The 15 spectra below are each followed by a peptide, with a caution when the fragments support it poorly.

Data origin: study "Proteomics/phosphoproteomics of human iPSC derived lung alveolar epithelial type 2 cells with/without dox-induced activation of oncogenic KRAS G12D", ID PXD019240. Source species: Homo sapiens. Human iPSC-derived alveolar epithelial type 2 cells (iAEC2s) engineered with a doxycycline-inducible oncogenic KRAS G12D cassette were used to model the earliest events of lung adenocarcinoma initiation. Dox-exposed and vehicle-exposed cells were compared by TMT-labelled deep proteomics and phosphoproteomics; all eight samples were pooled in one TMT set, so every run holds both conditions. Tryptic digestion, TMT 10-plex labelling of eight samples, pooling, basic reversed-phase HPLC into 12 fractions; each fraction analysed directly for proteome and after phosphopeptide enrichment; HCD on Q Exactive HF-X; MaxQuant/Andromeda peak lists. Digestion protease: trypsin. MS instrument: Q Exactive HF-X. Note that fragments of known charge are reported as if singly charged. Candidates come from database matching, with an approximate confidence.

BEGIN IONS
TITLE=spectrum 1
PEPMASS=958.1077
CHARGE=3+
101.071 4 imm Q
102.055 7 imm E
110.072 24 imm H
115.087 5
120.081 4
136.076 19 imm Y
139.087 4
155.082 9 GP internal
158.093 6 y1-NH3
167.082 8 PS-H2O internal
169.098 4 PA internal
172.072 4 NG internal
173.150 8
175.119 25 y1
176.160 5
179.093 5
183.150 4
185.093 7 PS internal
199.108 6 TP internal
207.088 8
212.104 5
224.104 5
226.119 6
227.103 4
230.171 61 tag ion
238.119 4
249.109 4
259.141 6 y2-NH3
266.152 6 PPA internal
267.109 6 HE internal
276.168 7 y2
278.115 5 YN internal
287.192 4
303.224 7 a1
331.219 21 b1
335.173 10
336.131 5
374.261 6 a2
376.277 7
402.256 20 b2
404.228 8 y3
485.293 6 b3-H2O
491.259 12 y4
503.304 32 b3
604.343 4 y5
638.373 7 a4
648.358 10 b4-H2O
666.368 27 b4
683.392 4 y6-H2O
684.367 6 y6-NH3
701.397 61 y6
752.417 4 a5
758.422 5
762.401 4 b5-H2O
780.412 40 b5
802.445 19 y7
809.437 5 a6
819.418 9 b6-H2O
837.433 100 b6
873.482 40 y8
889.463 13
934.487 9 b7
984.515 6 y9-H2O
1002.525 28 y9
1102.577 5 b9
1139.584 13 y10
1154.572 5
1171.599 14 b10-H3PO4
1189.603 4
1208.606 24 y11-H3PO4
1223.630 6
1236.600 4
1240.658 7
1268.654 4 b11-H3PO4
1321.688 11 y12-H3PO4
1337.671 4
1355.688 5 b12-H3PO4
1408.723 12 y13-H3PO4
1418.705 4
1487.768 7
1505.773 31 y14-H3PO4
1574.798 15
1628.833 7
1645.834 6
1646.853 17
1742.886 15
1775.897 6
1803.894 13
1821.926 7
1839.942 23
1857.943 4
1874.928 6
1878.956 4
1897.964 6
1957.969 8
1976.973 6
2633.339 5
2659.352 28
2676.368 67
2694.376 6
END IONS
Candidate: [TMT6plex]-TATYNGPPAS[Phospho]PSLS[Phospho]HEATPLSQTR - 0.99
Order taken from the database: P8-A9, S10-S14

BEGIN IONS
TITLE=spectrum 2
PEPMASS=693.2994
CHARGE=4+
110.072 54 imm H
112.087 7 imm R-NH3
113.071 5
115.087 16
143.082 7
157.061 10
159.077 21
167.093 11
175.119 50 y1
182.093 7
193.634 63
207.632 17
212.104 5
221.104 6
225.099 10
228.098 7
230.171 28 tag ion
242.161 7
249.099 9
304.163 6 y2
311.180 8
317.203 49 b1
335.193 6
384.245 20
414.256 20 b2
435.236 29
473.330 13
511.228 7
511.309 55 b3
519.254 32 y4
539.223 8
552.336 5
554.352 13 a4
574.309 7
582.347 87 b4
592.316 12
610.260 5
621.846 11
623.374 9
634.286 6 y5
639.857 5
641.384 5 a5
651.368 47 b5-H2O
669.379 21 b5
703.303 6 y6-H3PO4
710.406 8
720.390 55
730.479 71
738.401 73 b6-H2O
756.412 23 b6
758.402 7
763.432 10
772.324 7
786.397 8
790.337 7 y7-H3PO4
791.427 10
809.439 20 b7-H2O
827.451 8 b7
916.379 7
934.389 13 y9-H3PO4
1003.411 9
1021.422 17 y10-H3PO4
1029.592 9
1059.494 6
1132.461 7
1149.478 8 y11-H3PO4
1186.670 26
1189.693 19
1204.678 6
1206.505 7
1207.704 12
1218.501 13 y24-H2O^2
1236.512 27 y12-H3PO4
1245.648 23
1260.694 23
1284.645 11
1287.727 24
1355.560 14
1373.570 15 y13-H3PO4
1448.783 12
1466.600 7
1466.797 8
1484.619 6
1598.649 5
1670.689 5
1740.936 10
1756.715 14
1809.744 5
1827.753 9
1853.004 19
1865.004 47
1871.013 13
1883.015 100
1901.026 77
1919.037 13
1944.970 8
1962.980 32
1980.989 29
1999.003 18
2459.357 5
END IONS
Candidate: [TMT6plex]-SPPASSAASADQHSQSGSSS[Phospho]DNTER - 0.75; or [TMT6plex]-SPPASSAASADQHSQSGSS[Phospho]SDNTER - 0.15
The doubt is over which residue is modified.

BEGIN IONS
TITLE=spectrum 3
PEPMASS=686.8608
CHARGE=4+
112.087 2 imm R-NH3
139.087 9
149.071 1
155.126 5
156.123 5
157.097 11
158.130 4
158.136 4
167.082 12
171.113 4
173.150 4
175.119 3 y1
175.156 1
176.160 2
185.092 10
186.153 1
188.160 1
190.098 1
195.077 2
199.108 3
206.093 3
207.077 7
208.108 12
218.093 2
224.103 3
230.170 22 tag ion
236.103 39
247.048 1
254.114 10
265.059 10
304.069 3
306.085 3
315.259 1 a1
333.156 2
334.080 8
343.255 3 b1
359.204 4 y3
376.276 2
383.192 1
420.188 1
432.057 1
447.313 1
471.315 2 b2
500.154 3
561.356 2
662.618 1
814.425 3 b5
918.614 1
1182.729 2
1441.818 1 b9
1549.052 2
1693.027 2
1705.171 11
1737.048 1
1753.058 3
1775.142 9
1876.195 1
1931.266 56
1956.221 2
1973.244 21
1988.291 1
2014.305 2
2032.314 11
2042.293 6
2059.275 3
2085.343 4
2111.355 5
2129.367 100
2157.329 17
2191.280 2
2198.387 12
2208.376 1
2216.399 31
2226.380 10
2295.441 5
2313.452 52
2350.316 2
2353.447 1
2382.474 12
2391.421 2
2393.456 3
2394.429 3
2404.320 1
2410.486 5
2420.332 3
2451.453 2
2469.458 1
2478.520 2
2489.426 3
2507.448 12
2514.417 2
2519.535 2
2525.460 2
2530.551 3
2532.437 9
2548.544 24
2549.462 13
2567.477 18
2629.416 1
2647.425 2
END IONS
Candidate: [TMT6plex]-IQNNDNVGK[TMT6plex]PK[TMT6plex]S[Phospho]RS[Phospho]PSR - 0.85; or another sequence or form - 0.15
Order taken from the database: N3-D5, N6-K9, P10-S14, P15-S16

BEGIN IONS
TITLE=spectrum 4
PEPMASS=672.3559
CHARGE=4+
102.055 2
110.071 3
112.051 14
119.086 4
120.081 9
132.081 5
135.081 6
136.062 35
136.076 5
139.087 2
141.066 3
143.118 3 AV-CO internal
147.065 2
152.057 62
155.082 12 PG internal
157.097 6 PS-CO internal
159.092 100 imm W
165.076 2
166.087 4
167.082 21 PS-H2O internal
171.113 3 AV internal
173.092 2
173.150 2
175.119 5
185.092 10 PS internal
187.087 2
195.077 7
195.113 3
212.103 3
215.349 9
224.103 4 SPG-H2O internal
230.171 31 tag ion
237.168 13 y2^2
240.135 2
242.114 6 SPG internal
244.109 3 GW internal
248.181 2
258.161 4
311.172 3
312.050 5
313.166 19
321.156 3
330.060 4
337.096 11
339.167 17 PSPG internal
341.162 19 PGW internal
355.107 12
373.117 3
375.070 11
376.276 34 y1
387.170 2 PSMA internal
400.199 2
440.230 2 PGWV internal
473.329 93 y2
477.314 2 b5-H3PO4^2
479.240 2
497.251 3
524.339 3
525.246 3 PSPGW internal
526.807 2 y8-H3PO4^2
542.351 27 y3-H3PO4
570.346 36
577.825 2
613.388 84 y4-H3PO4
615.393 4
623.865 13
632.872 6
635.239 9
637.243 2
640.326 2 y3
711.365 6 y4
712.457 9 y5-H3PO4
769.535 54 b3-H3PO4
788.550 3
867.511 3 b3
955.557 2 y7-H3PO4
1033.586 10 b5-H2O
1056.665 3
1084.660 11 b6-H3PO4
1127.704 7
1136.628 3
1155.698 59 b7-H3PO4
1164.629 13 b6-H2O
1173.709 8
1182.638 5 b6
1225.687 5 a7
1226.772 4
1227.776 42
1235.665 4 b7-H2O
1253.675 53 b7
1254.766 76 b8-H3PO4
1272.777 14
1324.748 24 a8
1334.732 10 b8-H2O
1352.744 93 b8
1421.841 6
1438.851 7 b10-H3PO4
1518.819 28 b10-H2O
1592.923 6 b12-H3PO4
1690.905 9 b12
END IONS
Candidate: [TMT6plex]-LK[TMT6plex]S[Phospho]PSMAVPSPGWVAS[Phospho]PK[TMT6plex] - 0.99
Order taken from the database: L1-S3, P4-M6, P9-G12, W13-V14

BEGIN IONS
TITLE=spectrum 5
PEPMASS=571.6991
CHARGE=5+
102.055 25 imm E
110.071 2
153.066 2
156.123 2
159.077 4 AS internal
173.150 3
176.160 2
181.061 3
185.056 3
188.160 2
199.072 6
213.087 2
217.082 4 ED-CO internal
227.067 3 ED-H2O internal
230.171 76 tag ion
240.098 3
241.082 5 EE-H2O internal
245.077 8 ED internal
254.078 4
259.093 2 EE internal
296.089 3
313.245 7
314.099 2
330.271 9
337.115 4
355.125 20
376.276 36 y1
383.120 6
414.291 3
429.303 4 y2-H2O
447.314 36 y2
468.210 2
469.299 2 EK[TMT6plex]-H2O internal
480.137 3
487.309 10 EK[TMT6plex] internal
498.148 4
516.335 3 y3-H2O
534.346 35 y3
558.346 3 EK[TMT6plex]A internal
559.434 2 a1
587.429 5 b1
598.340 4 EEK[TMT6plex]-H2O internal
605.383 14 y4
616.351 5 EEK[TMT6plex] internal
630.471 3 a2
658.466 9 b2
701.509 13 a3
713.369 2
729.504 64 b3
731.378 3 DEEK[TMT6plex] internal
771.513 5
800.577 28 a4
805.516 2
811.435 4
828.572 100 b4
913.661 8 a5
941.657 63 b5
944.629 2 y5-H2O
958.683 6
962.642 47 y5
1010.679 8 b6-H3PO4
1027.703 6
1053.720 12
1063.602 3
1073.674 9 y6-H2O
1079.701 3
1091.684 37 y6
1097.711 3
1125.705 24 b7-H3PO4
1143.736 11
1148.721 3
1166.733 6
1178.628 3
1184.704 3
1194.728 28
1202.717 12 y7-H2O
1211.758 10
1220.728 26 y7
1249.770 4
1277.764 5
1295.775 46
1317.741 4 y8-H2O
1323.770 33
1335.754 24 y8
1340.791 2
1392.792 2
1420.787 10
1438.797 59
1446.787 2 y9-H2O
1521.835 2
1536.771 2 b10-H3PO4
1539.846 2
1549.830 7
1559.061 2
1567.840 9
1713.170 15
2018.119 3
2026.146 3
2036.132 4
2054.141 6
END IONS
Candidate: [TMT6plex]-K[TMT6plex]AAVLS[Phospho]DS[Phospho]EDEEK[TMT6plex]ASAK[TMT6plex] - 0.99
Order taken from the database: S6-E9

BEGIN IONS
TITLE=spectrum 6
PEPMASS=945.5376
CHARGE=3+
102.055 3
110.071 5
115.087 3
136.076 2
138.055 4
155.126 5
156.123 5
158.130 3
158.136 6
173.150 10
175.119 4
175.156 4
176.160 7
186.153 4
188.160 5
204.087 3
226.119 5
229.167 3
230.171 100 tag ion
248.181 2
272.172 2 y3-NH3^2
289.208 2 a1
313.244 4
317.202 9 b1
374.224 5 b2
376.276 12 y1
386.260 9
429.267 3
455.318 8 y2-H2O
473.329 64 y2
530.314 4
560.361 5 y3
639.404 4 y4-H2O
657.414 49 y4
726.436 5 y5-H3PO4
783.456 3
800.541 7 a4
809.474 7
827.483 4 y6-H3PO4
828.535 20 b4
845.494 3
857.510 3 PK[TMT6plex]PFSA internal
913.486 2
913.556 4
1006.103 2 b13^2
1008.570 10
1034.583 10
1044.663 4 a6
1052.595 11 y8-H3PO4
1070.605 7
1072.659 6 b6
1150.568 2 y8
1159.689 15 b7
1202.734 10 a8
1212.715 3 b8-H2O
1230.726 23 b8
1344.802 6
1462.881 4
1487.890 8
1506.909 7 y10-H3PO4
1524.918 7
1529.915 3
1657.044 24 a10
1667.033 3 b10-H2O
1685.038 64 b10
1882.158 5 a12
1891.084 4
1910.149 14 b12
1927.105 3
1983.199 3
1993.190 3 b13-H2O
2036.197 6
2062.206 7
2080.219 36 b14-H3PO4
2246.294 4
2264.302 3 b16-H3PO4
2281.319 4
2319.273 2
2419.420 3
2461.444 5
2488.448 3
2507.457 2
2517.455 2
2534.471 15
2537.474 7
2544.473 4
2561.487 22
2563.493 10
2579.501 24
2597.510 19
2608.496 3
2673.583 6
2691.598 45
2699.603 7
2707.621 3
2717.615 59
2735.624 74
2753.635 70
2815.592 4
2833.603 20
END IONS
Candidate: [TMT6plex]-SGPK[TMT6plex]PFSAPK[TMT6plex]PQTS[Phospho]PSPK[TMT6plex] - 0.99
Order taken from the database: P3-K4, P5-F6, P9-K10, P11-Q12

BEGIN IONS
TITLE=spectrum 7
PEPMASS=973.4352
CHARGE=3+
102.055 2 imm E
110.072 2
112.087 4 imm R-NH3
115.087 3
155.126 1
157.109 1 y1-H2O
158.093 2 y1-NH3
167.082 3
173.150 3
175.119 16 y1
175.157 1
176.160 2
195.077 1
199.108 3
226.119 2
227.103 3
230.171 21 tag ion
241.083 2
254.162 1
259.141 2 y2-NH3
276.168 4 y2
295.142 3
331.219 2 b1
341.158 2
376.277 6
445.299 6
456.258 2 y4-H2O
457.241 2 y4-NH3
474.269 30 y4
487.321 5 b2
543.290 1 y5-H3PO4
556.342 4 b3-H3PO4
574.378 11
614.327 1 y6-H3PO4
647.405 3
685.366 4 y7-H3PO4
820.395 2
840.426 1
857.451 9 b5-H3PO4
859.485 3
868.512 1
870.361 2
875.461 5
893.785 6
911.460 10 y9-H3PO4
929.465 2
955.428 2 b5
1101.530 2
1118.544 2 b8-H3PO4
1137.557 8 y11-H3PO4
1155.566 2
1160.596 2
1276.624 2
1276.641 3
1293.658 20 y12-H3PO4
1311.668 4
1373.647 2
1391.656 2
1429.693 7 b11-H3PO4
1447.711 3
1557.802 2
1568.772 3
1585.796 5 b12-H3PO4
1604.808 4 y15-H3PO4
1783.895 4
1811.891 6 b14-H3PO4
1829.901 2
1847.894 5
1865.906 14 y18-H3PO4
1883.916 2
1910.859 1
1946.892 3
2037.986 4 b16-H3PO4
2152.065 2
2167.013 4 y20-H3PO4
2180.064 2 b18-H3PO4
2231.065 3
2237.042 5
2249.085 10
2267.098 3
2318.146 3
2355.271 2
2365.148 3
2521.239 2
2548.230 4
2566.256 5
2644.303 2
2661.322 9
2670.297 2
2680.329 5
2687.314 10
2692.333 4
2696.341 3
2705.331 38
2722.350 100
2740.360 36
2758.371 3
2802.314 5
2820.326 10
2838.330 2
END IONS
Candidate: [TMT6plex]-TRS[Phospho]WDSSSPVDRPEPEAAS[Phospho]PTTR - 0.95
Order taken from the database: S3-D5, S6-S19, P20-T21

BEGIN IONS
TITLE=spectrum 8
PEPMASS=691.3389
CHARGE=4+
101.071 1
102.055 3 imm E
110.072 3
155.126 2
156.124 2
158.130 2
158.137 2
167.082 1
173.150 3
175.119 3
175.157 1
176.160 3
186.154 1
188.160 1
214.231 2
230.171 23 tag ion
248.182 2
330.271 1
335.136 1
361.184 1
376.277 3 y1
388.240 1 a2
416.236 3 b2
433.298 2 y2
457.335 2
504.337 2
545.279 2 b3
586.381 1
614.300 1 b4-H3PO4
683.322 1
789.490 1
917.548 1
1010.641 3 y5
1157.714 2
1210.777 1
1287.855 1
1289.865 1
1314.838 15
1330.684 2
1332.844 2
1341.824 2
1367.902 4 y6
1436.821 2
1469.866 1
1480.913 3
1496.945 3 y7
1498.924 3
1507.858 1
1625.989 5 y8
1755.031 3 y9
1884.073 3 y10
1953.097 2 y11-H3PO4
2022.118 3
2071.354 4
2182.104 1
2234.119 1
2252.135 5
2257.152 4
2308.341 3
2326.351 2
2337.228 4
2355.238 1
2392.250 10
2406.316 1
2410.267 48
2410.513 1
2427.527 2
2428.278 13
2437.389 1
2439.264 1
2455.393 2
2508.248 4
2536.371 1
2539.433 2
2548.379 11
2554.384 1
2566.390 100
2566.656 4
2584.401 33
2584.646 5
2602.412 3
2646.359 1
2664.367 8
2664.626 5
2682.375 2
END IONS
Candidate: [TMT6plex]-GEES[Phospho]S[Phospho]EEEEK[TMT6plex]GYK[TMT6plex]GK[TMT6plex] - 0.90
Order taken from the database: G1-E2, G11-K13

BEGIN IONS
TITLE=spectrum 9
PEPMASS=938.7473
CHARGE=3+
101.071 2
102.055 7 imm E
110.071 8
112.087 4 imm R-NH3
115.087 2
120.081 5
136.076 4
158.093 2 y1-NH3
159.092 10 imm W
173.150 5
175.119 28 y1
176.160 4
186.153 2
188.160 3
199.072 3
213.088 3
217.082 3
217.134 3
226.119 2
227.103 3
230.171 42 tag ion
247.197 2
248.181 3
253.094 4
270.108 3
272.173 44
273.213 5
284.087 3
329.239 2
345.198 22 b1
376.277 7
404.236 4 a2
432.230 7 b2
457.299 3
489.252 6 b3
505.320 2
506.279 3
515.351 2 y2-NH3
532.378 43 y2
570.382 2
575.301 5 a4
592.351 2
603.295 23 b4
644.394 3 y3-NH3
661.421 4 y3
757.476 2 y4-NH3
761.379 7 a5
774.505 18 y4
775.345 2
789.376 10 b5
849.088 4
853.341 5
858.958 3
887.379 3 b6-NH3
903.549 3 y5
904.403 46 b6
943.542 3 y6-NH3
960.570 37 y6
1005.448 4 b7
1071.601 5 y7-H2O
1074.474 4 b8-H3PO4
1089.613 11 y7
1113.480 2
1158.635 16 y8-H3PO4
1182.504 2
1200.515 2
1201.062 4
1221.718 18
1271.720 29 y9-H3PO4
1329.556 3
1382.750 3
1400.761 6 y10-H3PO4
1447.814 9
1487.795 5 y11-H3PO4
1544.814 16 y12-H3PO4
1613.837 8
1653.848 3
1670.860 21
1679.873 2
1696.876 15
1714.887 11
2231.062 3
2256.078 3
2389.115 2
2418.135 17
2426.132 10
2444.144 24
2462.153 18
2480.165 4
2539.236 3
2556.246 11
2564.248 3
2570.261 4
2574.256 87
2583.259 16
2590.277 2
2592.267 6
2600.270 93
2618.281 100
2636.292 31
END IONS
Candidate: [TMT6plex]-DSGNWDTS[Phospho]GSELS[Phospho]EGELEK[TMT6plex]R - 0.95
Order taken from the database: S8-S13

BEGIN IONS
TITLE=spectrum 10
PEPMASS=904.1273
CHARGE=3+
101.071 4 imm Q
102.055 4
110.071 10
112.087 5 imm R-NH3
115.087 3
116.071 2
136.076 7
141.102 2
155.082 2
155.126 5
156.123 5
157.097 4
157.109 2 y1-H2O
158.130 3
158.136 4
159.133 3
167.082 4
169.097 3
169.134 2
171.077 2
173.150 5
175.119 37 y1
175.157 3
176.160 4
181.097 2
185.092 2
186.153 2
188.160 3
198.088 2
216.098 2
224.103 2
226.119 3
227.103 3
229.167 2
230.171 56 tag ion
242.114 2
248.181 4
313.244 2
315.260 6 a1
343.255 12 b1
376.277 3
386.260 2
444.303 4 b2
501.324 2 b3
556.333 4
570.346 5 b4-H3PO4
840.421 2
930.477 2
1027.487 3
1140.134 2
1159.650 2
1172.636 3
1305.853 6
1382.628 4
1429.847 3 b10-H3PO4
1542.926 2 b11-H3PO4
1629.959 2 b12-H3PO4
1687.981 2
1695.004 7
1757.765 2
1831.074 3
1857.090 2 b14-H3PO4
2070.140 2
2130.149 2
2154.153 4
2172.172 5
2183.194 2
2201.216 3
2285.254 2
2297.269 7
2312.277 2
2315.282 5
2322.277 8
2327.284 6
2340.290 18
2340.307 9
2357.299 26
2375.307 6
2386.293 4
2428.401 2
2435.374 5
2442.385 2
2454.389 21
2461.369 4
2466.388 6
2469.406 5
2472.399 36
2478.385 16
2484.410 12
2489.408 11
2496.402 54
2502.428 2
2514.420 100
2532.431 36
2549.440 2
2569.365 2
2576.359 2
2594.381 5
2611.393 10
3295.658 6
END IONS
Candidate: [TMT6plex]-LTGS[Phospho]TSSLNK[TMT6plex]LSVQS[Phospho]SGNRR - 0.30; or [TMT6plex]-LTGS[Phospho]TSSLNK[TMT6plex]LSVQSS[Phospho]GNRR - 0.30; or [TMT6plex]-LTGSTS[Phospho]SLNK[TMT6plex]LSVQS[Phospho]SGNRR - 0.05; or [TMT6plex]-LTGSTS[Phospho]SLNK[TMT6plex]LSVQSS[Phospho]GNRR - 0.05; or another sequence or form - 0.30
The doubt is over which residue is modified.

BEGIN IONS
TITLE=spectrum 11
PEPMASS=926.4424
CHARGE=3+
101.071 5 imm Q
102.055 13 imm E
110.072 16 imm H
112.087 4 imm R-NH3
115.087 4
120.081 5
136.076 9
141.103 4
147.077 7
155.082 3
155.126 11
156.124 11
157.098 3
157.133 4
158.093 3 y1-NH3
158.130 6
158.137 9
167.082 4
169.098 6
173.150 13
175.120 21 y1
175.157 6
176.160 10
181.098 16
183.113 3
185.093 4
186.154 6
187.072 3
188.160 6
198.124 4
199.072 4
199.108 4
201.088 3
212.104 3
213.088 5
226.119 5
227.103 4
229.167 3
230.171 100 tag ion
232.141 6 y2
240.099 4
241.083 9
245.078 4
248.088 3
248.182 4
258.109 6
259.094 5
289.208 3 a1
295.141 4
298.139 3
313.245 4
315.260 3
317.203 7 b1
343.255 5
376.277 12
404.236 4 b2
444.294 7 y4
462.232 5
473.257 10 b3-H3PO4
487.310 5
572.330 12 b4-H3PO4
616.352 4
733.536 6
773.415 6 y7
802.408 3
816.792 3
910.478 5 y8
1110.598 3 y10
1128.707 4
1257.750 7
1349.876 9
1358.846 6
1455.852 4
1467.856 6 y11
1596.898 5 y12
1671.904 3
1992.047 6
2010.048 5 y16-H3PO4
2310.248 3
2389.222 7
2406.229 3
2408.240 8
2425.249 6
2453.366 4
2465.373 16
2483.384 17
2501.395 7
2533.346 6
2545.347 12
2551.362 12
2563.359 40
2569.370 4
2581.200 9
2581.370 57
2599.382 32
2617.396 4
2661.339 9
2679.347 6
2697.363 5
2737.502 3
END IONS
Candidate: [TMT6plex]-SSS[Phospho]VSS[Phospho]QEEK[TMT6plex]SLHAEELVGR - 0.55; or [TMT6plex]-SSS[Phospho]VS[Phospho]SQEEK[TMT6plex]SLHAEELVGR - 0.30; or another sequence or form - 0.15
The doubt is over which residue is modified.

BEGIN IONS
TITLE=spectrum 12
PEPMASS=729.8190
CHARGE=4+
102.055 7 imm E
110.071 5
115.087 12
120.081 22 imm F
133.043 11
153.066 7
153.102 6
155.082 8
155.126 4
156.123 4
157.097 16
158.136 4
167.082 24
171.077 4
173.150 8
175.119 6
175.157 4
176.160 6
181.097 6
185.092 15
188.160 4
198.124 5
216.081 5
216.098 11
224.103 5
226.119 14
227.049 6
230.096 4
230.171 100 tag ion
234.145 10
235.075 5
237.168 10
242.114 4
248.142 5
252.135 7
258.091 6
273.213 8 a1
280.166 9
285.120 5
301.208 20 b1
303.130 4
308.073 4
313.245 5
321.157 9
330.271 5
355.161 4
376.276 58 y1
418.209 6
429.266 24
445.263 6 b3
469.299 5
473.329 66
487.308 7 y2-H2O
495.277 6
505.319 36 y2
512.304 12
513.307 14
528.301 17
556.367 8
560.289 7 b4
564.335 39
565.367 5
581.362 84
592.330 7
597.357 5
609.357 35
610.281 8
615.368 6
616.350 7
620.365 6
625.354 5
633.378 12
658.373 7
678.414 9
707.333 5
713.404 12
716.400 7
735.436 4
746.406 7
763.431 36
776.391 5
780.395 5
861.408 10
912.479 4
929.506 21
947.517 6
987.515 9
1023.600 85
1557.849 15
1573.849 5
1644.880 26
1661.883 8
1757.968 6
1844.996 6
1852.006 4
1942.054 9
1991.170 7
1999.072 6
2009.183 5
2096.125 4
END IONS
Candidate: [TMT6plex]-ASGDDS[Phospho]PIFEDDES[Phospho]PPYSLEK[TMT6plex] - 0.55; or [TMT6plex]-ASGDDS[Phospho]PIFEDDESPPY[Phospho]SLEK[TMT6plex] - 0.30; or another sequence or form - 0.15
The doubt is over which residue is modified.

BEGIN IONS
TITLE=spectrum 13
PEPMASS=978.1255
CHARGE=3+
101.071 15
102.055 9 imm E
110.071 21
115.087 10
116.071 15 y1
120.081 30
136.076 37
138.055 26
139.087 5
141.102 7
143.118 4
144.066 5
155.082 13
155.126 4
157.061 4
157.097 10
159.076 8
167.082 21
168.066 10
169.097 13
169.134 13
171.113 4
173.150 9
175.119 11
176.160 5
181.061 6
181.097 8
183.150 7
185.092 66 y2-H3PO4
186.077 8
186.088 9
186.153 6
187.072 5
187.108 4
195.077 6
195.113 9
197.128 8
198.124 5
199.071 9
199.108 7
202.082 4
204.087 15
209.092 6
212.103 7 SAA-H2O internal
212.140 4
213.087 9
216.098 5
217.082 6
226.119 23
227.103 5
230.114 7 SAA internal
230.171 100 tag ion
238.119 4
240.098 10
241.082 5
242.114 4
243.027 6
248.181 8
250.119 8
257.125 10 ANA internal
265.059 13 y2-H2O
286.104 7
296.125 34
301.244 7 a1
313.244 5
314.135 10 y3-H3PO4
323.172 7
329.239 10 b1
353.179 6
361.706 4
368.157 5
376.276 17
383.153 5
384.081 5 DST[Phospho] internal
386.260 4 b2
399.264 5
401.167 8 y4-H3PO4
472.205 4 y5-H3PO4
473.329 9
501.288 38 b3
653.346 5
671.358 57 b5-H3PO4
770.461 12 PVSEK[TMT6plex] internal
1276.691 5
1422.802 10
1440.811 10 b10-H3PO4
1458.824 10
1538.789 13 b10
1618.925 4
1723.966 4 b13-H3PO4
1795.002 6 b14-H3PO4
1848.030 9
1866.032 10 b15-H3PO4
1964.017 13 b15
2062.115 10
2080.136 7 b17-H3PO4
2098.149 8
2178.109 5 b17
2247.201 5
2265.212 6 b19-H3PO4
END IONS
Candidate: [TMT6plex]-VGDST[Phospho]PVSEK[TMT6plex]PVSAAVDANASES[Phospho]P - 0.65; or [TMT6plex]-VGDSTPVS[Phospho]EK[TMT6plex]PVSAAVDANASES[Phospho]P - 0.25
The doubt is over which residue is modified.

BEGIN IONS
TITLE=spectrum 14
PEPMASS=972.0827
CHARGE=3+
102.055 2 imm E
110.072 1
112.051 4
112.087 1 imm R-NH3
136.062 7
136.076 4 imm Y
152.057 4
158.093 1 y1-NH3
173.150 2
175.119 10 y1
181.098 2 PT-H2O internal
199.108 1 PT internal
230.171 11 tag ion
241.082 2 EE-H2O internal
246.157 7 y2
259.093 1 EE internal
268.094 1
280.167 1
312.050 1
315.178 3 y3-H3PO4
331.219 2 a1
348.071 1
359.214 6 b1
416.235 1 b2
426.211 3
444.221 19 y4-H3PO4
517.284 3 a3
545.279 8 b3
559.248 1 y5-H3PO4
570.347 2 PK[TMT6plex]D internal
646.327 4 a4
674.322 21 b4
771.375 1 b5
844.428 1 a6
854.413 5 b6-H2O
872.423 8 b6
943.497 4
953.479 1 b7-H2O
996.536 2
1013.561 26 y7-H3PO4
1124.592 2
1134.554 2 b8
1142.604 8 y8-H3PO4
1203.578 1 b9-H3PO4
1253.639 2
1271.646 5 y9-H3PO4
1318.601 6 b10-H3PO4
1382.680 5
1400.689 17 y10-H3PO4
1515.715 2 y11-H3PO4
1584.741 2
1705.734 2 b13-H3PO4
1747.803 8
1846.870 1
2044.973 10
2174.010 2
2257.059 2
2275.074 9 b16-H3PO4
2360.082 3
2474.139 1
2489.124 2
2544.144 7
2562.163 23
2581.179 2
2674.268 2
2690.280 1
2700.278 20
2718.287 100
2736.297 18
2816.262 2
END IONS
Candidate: [TMT6plex]-EGEEPTVYS[Phospho]DEEEPK[TMT6plex]DES[Phospho]AR - 0.99
Order taken from the database: V7-Y8, S9-S18

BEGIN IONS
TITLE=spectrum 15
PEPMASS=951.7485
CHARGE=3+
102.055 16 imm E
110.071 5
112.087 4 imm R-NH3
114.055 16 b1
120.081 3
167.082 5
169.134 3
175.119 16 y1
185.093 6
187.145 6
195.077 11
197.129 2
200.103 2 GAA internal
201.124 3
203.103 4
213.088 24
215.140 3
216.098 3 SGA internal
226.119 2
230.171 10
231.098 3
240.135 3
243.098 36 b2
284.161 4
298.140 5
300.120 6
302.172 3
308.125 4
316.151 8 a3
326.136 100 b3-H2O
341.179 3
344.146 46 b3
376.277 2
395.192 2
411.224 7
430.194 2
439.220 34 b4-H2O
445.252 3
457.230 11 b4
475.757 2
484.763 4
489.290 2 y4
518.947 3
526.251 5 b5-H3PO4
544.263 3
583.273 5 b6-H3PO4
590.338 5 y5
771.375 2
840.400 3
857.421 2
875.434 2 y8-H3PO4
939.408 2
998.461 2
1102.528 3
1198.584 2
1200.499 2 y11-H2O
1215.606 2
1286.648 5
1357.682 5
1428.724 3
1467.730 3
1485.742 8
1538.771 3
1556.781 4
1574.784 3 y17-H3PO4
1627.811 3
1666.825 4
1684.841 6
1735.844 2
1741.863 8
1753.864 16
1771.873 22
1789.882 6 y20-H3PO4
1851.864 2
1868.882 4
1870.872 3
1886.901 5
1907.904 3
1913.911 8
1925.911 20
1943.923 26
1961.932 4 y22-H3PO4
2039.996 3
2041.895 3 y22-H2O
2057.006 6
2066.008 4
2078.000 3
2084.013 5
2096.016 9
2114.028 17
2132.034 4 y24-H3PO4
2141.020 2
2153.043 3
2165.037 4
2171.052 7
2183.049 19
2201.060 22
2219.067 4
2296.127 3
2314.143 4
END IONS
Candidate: [Acetyl]-AETLS[Phospho]GLGDSGAAGAAALSSASS[Phospho]ETGTRR - 0.20; or [Acetyl]-AETLS[Phospho]GLGDSGAAGAAALSSAS[Phospho]SETGTRR - 0.15; or [Acetyl]-AETLSGLGDSGAAGAAALSS[Phospho]ASS[Phospho]ETGTRR - 0.10; or [Acetyl]-AETLSGLGDSGAAGAAALS[Phospho]SASS[Phospho]ETGTRR - 0.05; or another sequence or form - 0.50
The doubt is over which residue is modified.